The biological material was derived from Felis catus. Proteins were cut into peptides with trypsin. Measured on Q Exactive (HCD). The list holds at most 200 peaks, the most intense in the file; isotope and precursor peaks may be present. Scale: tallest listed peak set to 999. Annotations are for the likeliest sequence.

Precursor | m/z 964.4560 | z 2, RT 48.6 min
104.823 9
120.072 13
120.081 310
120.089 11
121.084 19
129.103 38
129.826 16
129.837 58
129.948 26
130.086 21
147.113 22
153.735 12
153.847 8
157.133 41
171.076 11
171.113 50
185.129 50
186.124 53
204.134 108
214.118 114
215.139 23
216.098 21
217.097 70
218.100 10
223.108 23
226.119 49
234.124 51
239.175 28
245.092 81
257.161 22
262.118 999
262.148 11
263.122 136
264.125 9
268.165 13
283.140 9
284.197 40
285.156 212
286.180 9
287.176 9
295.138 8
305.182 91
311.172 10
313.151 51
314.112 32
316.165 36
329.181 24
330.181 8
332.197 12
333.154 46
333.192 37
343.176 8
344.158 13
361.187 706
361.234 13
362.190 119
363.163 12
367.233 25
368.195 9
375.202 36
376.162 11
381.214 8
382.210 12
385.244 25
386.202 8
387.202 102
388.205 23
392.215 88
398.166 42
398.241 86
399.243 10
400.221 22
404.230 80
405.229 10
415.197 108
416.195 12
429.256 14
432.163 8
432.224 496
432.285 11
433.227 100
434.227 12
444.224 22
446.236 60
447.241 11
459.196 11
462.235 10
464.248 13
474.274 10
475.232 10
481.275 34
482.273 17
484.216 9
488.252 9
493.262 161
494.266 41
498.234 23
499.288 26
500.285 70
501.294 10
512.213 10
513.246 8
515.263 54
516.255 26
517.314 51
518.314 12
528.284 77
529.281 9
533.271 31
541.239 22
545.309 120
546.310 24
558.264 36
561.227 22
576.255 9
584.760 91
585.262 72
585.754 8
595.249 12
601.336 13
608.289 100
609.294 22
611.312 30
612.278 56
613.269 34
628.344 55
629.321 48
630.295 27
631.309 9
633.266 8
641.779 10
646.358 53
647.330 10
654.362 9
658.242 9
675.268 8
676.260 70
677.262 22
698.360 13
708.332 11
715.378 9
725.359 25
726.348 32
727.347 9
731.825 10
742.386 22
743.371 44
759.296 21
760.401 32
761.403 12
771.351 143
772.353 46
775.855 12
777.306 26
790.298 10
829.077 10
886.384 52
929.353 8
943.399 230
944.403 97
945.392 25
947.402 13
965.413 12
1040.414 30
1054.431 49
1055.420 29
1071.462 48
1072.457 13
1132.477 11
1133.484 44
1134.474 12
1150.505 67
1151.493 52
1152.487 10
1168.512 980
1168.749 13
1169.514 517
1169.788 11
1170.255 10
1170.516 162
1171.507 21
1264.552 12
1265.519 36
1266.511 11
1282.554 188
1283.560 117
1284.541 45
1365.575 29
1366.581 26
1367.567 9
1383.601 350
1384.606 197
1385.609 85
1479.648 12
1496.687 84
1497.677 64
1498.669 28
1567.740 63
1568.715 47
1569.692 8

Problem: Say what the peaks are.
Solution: [(147.113, "y1"), (204.134, "y2"), (305.182, "y3"), (392.215, "y4"), (493.262, "y5"), (608.289, "y6"), (771.351, "y7"), (886.384, "y8"), (943.399, "y9"), (1071.462, "y10"), (1168.512, "y11"), (584.760, "y11(2+)"), (1282.554, "y12"), (641.779, "y12(2+)"), (1383.601, "y13"), (1496.687, "y14"), (262.118, "b2"), (361.187, "b3"), (432.224, "b4"), (545.309, "b5"), (646.358, "b6"), (760.401, "b7"), (129.103, "y1-H2O"), (130.086, "y1-NH3"), (186.124, "y2-H2O"), (1054.431, "y10-NH3"), (1150.505, "y11-H2O"), (1151.493, "y11-NH3"), (1264.552, "y12-H2O"), (1265.519, "y12-NH3"), (633.266, "y12-NH3(2+)"), (1479.648, "y14-NH3"), (775.855, "y15-NH3(2+)"), (245.092, "b2-NH3"), (343.176, "b3-H2O"), (344.158, "b3-NH3"), (415.197, "b4-NH3"), (528.284, "b5-NH3"), (628.344, "b6-H2O"), (742.386, "b7-H2O"), (743.371, "b7-NH3"), (234.124, "a2"), (333.192, "a3"), (404.230, "a4"), (517.314, "a5"), (157.133, "internal AI-CO"), (171.113, "internal VA"), (185.129, "internal AI"), (214.118, "internal NV"), (215.139, "internal IT"), (216.098, "internal TN"), (226.119, "internal PQ"), (283.140, "internal PQG"), (284.197, "internal VAI"), (285.156, "internal NVA"), (295.138, "internal TNP-H2O"), (311.172, "internal ITN-H2O"), (313.151, "internal TNP"), (329.181, "internal ITN"), (385.244, "internal VAIT"), (398.166, "internal PQGD"), (398.241, "internal NVAI"), (400.221, "internal AITN"), (561.227, "internal PQGDY"), (676.260, "internal PQGDYD"), (120.081, "imm(F)"), (121.084, "imm(F) isotope"), (263.122, "b2 isotope"), (264.125, "b2 2nd isotope"), (362.190, "b3 isotope"), (399.243, "internal NVAI isotope"), (405.229, "a4 isotope"), (433.227, "b4 isotope"), (434.227, "b4 2nd isotope"), (494.266, "y5 isotope"), (518.314, "a5 isotope"), (546.310, "b5 isotope"), (585.262, "y11(2+) isotope"), (609.294, "y6 isotope"), (677.262, "internal PQGDYD isotope"), (761.403, "b7 isotope"), (772.353, "y7 isotope"), (944.403, "y9 isotope"), (1072.457, "y10 isotope"), (1152.487, "y11-NH3 isotope"), (1169.514, "y11 isotope"), (1170.516, "y11 2nd isotope"), (1283.560, "y12 isotope"), (1384.606, "y13 isotope"), (1385.609, "y13 2nd isotope"), (1497.677, "y14 isotope"), (1498.669, "y14 2nd isotope")]

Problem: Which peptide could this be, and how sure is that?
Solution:
* FNVAITNPQGDYDTSTGK [99%]

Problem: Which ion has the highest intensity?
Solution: The signal at m/z 262.118 is annotated b2: the first 2 residues (FN), charge 1+.

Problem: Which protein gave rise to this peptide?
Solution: C1q domain-containing protein (C1QC, A0ABI7YIW5), residues 140 to 157.

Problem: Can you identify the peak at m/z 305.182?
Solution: The peak at m/z 305.182 is y3: the last 3 residues (TGK), charge 1+.